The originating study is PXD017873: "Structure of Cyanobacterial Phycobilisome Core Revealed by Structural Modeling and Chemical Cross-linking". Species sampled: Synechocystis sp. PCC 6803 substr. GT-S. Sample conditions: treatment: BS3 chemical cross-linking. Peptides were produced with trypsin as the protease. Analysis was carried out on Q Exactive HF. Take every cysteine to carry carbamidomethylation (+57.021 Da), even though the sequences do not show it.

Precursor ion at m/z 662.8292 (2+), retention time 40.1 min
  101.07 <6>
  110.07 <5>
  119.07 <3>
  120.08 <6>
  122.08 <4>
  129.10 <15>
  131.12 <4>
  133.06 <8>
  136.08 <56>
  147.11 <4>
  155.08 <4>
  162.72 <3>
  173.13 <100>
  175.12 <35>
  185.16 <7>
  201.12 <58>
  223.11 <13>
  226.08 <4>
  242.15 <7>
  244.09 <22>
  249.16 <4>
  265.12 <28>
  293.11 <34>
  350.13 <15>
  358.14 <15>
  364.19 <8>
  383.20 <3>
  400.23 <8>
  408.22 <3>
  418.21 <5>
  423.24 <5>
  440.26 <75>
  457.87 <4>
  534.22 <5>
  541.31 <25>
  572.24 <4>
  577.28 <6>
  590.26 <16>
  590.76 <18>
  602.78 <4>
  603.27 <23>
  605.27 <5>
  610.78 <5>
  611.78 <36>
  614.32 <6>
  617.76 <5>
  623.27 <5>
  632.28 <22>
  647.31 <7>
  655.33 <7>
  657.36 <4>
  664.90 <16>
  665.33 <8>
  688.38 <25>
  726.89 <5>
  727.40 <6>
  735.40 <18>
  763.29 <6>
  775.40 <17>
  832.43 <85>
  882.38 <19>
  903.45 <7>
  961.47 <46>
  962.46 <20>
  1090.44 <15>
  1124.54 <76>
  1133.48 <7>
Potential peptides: {"TVYEGSFTPPAR": "99%"}
Mods: none
Formula: C60H89N15O19
Monoisotopic mass: 1323.6459 Da
Precursor error: -1.6 ppm
Species: Synechocystis sp.
Residues whose order the peaks leave open: T1-V2, P9-A11
Fragment annotation:
mz,ion
175.12,y1
440.26,y4
541.31,y5
688.38,y6
775.40,y7
832.43,y8
961.47,y9
1124.54,y10
201.12,b2
364.19,b3
423.24,y4-17
173.13,a2
265.12,internal YE-28
293.11,internal YE
350.13,internal YEG
120.08,immonium F
136.08,immonium Y